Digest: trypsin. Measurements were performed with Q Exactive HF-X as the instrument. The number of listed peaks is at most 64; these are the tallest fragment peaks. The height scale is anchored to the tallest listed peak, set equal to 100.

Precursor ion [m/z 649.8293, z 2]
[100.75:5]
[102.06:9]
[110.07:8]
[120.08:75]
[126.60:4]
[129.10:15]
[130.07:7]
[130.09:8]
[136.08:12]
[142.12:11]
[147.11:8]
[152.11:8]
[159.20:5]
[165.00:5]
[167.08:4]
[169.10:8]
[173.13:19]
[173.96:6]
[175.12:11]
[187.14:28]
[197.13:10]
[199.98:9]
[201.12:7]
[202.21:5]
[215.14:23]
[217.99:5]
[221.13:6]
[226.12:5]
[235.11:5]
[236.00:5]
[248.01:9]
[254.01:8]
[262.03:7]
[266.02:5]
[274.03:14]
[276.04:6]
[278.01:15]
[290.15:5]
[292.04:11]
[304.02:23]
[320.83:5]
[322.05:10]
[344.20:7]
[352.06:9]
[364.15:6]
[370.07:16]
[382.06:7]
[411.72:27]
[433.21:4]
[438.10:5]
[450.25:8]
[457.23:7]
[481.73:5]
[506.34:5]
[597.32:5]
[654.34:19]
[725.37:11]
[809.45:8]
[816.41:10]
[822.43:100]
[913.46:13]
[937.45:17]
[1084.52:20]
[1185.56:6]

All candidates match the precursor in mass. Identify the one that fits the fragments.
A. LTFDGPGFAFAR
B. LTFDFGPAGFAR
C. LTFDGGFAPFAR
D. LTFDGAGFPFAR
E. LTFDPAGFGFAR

Candidate E. b and y ions matched: 7 for A, 8 for B, 7 for C, 7 for D and 10 for E.

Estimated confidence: 99%
Fragment annotation: y1 = 175.12, y4 = 450.25, y5 = 597.32, y6 = 654.34, y7 = 725.37, y8 = 822.43, y8++ = 411.72, y9 = 937.45, y10 = 1084.52, b2 = 215.14, b2-H2O = 197.13, b3-H2O = 344.20, a2 = 187.14, internal-PA = 169.10, internal-PAG = 226.12, internal-TFD = 364.15, immonium F = 120.08